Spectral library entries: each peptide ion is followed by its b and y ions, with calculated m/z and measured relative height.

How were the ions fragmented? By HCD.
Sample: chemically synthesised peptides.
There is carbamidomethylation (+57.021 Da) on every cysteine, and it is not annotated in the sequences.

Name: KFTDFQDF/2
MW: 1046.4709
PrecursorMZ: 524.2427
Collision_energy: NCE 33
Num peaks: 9
166.0863 999 y1
276.1707 150 b2
281.1132 440 y2
377.2183 150 b3
409.1718 20 y3
492.2453 549 b4
639.3137 280 b5
767.3723 150 b6
882.3992 350 b7

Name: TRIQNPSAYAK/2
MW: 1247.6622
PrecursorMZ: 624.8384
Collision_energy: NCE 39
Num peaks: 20
147.1128 539 y1
218.1499 519 y2
258.1561 90 b2
307.1745 110 b5++
355.7008 40 b6++
371.2401 60 b3
381.2133 200 y3
399.2169 50 b7++
434.7354 40 b8++
452.2504 60 y4
499.2987 200 b4
539.2824 30 y5
613.3416 859 b5
636.3351 90 y6
710.3944 20 b6
750.3781 40 y7
797.4265 240 b7
868.4636 999 b8
1031.5269 310 b9
1102.5640 90 b10

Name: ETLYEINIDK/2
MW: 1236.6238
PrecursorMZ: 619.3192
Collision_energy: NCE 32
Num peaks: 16
147.1128 130 y1
231.0975 300 b2
262.1397 430 y2
344.1816 80 b3
375.2238 230 y3
447.7320 70 y7++
489.2667 559 y4
504.2740 20 y8++
507.2449 20 b4
602.3508 749 y5
636.2875 10 b5
731.3934 999 y6
749.3716 10 b6
894.4567 989 y7
1007.5408 320 y8
1108.5885 20 y9

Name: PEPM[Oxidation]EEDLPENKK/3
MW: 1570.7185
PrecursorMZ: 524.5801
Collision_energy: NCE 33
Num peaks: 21
147.1128 90 y1
227.1026 290 b2
275.2078 50 y2
308.1767 490 y5++
364.7187 110 y6++
389.2507 140 y3
471.1908 110 b4
486.7535 20 y8++
518.2933 110 y4
551.2748 10 y9++
600.2334 120 b5
615.3461 999 y5
624.7925 30 y10++
673.3188 370 y11++
728.4301 110 y6
729.2760 50 b6
843.4570 90 y7
844.3029 320 b7
957.3870 30 b8
972.4996 30 y8
1101.5422 50 y9

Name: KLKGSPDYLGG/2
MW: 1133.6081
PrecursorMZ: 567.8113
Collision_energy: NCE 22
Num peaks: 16
133.0608 60 y2
242.1863 40 b2
246.1448 120 y3
370.2813 40 b3
409.2082 30 y4
445.2425 220 b8++
501.7846 999 b9++
514.3348 80 b5
530.2953 290 b10++
621.2878 70 y6
726.4145 90 b7
765.3414 30 y8
889.4778 330 b8
893.4363 30 y9
1002.5618 110 b9
1006.5204 50 y10

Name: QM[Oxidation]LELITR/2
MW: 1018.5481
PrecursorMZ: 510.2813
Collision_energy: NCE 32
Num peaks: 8
175.1190 160 y1
276.1013 90 b2
276.1666 320 y2
389.2507 400 y3
502.3347 729 y4
631.3774 709 y5
744.4614 999 y6
891.4968 50 y7

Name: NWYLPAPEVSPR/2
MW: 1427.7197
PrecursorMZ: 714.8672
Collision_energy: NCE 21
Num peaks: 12
301.1295 220 b2
359.2037 10 y3
426.7323 20 y8++
464.1928 450 b3
483.2744 10 y9++
577.2769 270 b4
684.3675 50 y6
745.3668 20 b6
755.4046 20 y7
852.4574 999 y8
965.5414 180 y9
1128.6047 180 y10

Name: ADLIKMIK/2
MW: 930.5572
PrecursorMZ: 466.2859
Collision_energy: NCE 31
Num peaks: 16
147.1128 639 y1
187.0713 390 b2
260.1969 290 y2
300.1554 599 b3
316.7118 40 y5++
373.2538 509 y6++
391.2374 490 y3
413.2395 180 b4
430.7673 579 y7++
519.3323 999 y4
541.3344 50 b5
632.4164 919 y5
672.3749 350 b6
745.5004 460 y6
785.4590 100 b7
860.5274 210 y7

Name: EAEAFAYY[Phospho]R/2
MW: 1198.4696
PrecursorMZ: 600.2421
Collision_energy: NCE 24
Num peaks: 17
175.1190 30 y1
201.0870 250 b2
326.6282 10 y4++
330.1296 150 b3
400.1624 80 y5++
401.1667 100 b4
418.1486 140 y2
435.6809 40 y6++
500.2022 40 y7++
535.7208 10 y8++
548.2351 60 b5
581.2119 500 y3
619.2722 40 b6
652.2491 999 y4
799.3174 729 y5
870.3546 400 y6
999.3972 120 y7

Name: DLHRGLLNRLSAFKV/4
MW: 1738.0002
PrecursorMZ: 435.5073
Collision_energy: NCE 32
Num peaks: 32
118.0863 500 y1
229.1183 90 b2
246.1812 190 y2
261.6428 70 b4++
290.1535 70 b5++
346.6956 60 b6++
349.8818 30 y9+++
359.2088 30 b9+++
366.1772 80 b3
387.5765 50 y10+++
393.2496 20 y3
403.2376 50 b7++
425.9142 170 b11+++
449.5932 90 b12+++
458.6174 120 y12+++
460.2591 40 b8++
464.2867 50 y4
467.7771 70 y8++
504.3037 539 y13+++
522.2783 40 b4
524.3191 180 y9++
538.3096 100 b9++
541.3143 60 b14+++
551.3188 180 y5
579.2997 40 b5
580.8611 70 y10++
594.8516 30 b10++
609.3719 30 y11++
638.3677 360 b11++
673.8862 999 b12++
692.3839 60 b6
747.4204 519 b13++

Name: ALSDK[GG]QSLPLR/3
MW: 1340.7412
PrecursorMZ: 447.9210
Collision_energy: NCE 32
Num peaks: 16
175.1190 190 y1
185.1284 150 b2
193.1315 90 y3++
272.1605 10 b3
288.2030 50 y2
385.2558 999 y3
478.2878 60 y7++
498.3398 130 y4
535.8013 10 y8++
579.3173 30 y9++
585.3719 420 y5
629.3253 20 b5
713.4304 220 y6
757.3839 10 b6
844.4159 40 b7
955.5684 20 y7

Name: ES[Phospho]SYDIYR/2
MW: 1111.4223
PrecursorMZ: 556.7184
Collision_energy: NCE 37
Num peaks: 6
175.1190 380 y1
338.1823 509 y2
451.2664 639 y3
566.2933 999 y4
729.3566 220 y5
816.3887 30 y6

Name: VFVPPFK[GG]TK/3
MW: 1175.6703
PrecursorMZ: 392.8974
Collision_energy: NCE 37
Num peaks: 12
147.1128 180 y1
247.1441 999 b2
248.1605 300 y2
346.2125 250 b3
367.7134 300 y5++
416.2398 250 y6++
443.2653 110 b4
490.2984 709 y3
540.3181 30 b5
637.3668 440 y4
734.4196 709 y5
831.4723 200 y6

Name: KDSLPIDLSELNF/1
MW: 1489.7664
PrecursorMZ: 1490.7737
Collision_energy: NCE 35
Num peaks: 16
244.1292 360 b2
280.1292 60 y2
331.1612 80 b3
393.2133 10 y3
444.2453 410 b4
522.2559 30 y4
541.2980 110 b5
654.3821 519 b6
769.4091 999 b7
882.4931 519 b8
969.5251 200 b9
1047.5356 280 y9
1098.5677 350 b10
1160.6198 30 y10
1211.6519 250 b11
1325.6947 130 b12